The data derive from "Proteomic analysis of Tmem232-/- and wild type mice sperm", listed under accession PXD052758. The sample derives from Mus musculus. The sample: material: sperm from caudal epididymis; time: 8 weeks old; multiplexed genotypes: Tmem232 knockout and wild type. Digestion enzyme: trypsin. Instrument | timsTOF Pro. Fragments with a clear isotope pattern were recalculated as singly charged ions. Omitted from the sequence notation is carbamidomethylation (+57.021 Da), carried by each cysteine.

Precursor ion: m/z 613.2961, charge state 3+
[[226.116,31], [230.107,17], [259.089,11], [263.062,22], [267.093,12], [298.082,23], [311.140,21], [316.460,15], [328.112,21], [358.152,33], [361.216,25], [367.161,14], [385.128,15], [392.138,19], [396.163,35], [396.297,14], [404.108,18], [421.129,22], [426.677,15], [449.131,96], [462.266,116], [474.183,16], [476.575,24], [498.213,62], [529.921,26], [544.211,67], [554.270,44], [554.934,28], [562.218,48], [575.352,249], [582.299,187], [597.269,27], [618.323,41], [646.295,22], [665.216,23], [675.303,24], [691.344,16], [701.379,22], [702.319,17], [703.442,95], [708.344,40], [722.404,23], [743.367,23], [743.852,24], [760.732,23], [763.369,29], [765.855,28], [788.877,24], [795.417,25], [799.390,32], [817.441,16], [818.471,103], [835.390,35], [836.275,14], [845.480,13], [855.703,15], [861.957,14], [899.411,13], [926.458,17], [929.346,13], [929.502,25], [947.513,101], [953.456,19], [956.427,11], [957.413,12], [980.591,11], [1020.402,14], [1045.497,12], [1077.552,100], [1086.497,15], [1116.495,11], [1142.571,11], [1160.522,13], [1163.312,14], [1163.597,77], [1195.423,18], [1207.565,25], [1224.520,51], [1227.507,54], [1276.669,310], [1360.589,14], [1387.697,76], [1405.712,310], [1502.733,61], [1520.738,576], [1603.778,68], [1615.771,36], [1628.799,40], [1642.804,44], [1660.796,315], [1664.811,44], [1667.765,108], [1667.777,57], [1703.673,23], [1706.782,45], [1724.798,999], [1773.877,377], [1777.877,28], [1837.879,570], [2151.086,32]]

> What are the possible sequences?
LGM(ox)DELSEEDKLTVSR
How sure: 0.99

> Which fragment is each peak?
361.216 = y3; 449.131 = int(GM(ox)DE); 462.266 = y4; 544.211 = b5-H2O; 562.218 = b5; 575.352 = y5; 582.299 = y10^2; 675.303 = b6; 703.442 = y6; 788.877 = b14^2; 818.471 = y7; 929.502 = y8-H2O; 947.513 = y8; 1020.402 = b9; 1163.597 = y10; 1276.669 = y11; 1387.697 = y12-H2O; 1405.712 = y12; 1502.733 = y13-H2O; 1520.738 = y13; 1603.778 = y14-CH4SO; 1660.796 = y15-CH4SO; 1667.777 = y14; 1706.782 = y15-H2O; 1724.798 = y15; 1837.879 = parent

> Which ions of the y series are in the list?
y3, y4, y5, y6, y7, y8, y10, y11, y12, y13, y14 and y15.

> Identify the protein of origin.
ATP synthase F(1) complex catalytic subunit beta, mitochondrial (Atp5f1b, P56480), residues 441 to 456.

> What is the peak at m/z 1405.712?
m/z 1405.712: y12, the last 12 residues (ELSEEDKLTVSR), charge 1+.